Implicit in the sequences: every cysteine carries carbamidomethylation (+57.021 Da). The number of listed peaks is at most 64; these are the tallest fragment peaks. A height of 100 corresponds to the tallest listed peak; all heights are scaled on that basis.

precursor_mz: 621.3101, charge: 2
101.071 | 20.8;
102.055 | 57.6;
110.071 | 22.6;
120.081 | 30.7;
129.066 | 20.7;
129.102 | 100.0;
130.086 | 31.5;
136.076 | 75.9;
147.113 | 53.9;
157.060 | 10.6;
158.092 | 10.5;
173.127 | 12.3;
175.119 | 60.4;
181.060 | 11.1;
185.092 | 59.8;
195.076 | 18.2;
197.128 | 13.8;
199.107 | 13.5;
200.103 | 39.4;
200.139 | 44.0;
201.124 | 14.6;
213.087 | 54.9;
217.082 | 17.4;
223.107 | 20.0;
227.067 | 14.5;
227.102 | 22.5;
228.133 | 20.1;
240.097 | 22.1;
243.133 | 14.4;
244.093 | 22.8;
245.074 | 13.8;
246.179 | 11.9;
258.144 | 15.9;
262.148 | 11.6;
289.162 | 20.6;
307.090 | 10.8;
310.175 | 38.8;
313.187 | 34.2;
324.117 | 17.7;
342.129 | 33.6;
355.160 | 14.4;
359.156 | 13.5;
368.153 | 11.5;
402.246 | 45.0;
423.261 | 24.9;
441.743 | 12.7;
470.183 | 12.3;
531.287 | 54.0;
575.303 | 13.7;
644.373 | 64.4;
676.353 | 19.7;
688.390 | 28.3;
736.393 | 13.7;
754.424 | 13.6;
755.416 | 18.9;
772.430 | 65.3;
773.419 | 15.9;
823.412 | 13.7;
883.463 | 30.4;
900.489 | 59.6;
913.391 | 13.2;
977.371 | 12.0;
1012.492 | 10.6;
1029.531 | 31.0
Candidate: DPEQQLELNR (99%)
Modifications: none | Calculated mass: 1240.6048 Da | Share of listed intensity explained: 43% | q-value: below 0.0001 | Protein: Protein TMEPAI (PMEPA1, Q969W9) | Protein's organism: Homo sapiens | Measured neutral mass: 1240.606 Da
Assigned peaks: 175.119 y1, 289.162 y2, 402.246 y3, 531.287 y4, 644.373 y5, 772.430 y6, 900.489 y7, 1029.531 y8, 213.087 b2, 342.129 b3, 470.183 b4, 158.092 y1-NH3, 754.424 y6-H2O, 883.463 y7-NH3, 441.743 y7-H2O++, 195.076 b2-H2O, 324.117 b3-H2O, 185.092 a2, 355.160 PEQ internal, 101.071 Q immonium, 102.055 E immonium

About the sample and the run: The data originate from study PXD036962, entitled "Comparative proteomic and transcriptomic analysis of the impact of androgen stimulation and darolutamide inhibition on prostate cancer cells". Sample origin: Homo sapiens. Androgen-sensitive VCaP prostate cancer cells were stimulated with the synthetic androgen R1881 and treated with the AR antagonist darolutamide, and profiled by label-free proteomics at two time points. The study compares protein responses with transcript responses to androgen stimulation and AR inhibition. Conditions of this sample: strain: VCaP; material: prostate cancer cell line. Proteins were subjected to digestion with trypsin. The measurements used Q Exactive Plus as the mass spectrometer and HCD for fragmentation.